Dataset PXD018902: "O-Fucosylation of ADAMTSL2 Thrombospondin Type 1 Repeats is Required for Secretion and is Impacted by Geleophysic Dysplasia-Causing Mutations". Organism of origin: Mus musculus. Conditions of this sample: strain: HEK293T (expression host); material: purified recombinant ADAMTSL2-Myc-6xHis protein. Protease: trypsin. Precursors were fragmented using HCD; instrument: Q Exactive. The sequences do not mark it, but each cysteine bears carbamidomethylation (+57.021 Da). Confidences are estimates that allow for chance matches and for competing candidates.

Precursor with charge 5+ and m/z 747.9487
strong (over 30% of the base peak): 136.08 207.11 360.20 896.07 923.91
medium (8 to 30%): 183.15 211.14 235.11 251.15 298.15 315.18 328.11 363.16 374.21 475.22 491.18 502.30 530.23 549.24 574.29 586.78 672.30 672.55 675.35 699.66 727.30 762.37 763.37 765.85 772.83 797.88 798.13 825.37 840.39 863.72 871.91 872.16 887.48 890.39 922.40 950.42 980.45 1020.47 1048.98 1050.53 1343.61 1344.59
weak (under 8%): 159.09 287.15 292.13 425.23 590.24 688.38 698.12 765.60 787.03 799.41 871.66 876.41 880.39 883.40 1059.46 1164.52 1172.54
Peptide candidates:
- AYQWKPLYPDDYVHISSKPCDLHCSTVDGQR: 99%
Mass error: -4.7 ppm; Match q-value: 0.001; From protein: ADAMTS-like protein 2 (Adamtsl2, Q7TSK7); Species: Mus musculus; Residues the ladder does not order: A1-Y2, P6-L7, Y12-V13, S17-K18, P19-D21, G29-R31
Explained peaks: [(360.20, "y3+ +GQR"), (475.22, "y4+ +D"), (574.29, "y5+ +V"), (675.35, "y6+ +T"), (762.37, "y7+ +S"), (922.40, "y8+ +C"), (1059.46, "y9+ +H"), (530.23, "y9++"), (1172.54, "y10+ +L"), (586.78, "y10++"), (772.83, "y13++ +PCD"), (880.39, "y15++ +SK"), (923.91, "y16++ +S"), (980.45, "y17++ +I"), (1048.98, "y18++ +H"), (699.66, "y18+++"), (787.03, "y20+++ +YV"), (825.37, "y21+++ +D"), (863.72, "y22+++ +D"), (1343.61, "y23++ +P"), (896.07, "y23+++"), (950.42, "y24+++ +Y"), (1020.47, "y26+++ +PL"), (235.11, "b2+ +AY"), (363.16, "b3+ +Q"), (549.24, "b4+ +W"), (887.48, "b7+ +KPL"), (1050.53, "b8+ +Y"), (207.11, "a2+"), (183.15, "int PL-CO"), (211.14, "int PL"), (251.15, "int HI"), (292.13, "int YQ"), (315.18, "int WK"), (328.11, "int PDD"), (374.21, "int PLY"), (491.18, "int YPDD"), (502.30, "int KPLY"), (590.24, "int PDDYV"), (727.30, "int PDDYVH"), (136.08, "immonium Y"), (159.09, "immonium W")]